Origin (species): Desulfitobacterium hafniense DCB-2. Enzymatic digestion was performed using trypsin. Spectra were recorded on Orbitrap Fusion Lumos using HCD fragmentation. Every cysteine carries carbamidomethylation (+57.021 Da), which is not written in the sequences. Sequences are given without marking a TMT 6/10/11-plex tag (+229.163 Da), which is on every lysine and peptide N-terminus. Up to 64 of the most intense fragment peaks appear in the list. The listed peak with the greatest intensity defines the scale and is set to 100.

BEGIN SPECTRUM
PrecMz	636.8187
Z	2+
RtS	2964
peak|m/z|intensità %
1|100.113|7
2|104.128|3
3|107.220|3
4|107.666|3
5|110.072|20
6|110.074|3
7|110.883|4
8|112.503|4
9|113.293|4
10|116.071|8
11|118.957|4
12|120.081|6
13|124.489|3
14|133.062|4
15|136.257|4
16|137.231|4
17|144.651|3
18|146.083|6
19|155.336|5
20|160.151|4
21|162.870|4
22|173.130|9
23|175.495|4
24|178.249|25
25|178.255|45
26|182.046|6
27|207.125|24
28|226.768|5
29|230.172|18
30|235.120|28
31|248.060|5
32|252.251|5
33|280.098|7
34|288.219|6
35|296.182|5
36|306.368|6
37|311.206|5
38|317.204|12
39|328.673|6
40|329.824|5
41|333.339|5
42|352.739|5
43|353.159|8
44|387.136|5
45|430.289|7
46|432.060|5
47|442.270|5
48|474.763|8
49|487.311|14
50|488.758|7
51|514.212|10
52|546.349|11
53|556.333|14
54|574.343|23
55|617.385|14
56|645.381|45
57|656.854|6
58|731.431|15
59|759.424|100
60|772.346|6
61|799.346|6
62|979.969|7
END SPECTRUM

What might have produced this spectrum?
1) SLGSANPHNM[Oxidation] (0.85)
2) SLGSANPH[Oxidation]NM (0.05)
3) SLGSANP[Oxidation]HNM (0.05)

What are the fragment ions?
110.07: Imm-H, 230.17: tag ion, 280.10: y2+, 317.20: b1+, 353.16: y3-CH4SO+, 430.29: b2+, 487.31: b3+, 488.76: b8-NH3++, 514.21: y4+, 546.35: a4+, 556.33: b4-H2O+, 574.34: b4+, 617.39: a5+, 645.38: b5+, 731.43: a6+, 759.42: b6+

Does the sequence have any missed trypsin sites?
None present.

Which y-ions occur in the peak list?
y2 and y4.